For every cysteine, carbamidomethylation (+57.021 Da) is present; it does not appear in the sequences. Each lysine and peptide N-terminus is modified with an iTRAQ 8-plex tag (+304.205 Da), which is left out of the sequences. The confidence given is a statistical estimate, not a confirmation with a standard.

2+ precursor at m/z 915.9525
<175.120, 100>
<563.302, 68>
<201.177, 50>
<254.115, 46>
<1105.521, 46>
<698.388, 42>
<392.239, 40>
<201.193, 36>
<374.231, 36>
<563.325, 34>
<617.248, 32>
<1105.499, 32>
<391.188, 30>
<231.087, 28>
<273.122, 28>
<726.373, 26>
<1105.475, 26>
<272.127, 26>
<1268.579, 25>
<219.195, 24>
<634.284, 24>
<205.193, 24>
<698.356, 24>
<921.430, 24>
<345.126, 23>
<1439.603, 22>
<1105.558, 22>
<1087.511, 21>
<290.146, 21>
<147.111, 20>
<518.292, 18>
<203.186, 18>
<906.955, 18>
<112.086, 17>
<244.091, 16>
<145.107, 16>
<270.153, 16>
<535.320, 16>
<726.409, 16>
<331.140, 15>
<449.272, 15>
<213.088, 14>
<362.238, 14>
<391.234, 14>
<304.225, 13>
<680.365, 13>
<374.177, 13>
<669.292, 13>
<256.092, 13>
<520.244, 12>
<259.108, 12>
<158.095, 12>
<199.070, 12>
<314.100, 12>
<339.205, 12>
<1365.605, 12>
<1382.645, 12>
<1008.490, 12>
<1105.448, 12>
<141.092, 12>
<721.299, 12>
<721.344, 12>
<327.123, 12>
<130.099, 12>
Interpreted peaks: {"175.120": "y1", "563.302": "b3", "254.115": "internal-PSS-H2O", "1105.521": "y10", "392.239": "b1", "617.248": "y5-NH3", "391.188": "y3", "273.122": "y2-NH3", "726.373": "b4", "272.127": "internal-PSS", "1268.579": "y11", "634.284": "y5", "921.430": "y8", "1087.511": "y10-H2O", "290.146": "y2", "906.955": "parent-H2O²⁺", "112.086": "imm. R-NH3", "244.091": "internal-NE", "535.320": "a3", "449.272": "b2", "520.244": "y4", "158.095": "y1-NH3", "1365.605": "y12-NH3", "1382.645": "y12", "721.299": "y6"}
First choice: SGNYPSSLSNETDR
Confidence: confident
Mods: only the fixed ones
Precursor error: +11.2 ppm
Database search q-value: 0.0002
Order not shown by the fragments: P5-S6, S7-L8

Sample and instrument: Sample from Rattus norvegicus. The study looks for brain proteins altered in sepsis-associated encephalopathy in a rat model. Rats got cecal ligation and puncture (CLP) or sham surgery, whole brains were taken 24 h later, and pooled brain lysates from both groups were compared by isobaric-labelled quantitative proteomics. The sample: strain: Sprague-Dawley; material: whole brain tissue; time: 24 h after surgery; mixed groups: cecal ligation and puncture sepsis and sham surgery. Enzyme used for proteolysis: trypsin. Mass spectrometer used: TripleTOF 5600.